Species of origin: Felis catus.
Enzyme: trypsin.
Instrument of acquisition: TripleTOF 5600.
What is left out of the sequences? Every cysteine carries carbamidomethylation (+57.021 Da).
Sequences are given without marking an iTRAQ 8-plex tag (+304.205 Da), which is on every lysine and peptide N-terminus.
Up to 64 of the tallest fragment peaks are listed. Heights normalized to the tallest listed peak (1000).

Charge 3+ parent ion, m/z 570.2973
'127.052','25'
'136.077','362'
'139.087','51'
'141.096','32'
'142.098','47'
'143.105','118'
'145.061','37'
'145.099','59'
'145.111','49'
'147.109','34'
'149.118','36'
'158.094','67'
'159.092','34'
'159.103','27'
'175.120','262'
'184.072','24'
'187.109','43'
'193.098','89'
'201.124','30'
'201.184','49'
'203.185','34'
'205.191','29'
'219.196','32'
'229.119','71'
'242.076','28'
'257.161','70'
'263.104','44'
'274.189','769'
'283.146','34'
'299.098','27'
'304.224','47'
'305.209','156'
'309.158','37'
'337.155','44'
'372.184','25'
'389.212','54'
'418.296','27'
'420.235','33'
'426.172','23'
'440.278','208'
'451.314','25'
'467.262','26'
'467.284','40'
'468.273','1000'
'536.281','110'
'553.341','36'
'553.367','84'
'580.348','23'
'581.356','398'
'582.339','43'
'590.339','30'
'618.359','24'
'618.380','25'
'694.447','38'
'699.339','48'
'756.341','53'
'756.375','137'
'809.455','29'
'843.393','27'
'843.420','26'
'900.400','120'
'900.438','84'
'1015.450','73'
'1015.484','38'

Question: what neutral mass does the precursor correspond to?
Subtract 1.00728 from the m/z and multiply the result by 3: 1707.870 Da.

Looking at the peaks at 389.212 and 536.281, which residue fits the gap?
The peaks are 147.069 apart, matching phenylalanine (F) with residue mass 147.068.

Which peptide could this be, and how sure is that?
YILDGSGYFDVR - almost certain

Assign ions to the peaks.
136.08 -> immonium Y, 145.06 -> int GS, 158.09 -> y1-NH3, 175.12 -> y1, 201.12 -> int LD-CO, 229.12 -> int LD, 257.16 -> y2-NH3, 263.10 -> int FD, 274.19 -> y2, 372.18 -> y3-NH3, 389.21 -> y3, 440.28 -> a1, 468.27 -> b1, 536.28 -> y4, 553.37 -> a2, 581.36 -> b2, 694.45 -> b3, 699.34 -> y5, 756.38 -> y6, 843.39 -> y7, 900.44 -> y8, 1015.45 -> y9

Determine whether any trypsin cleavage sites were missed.
None.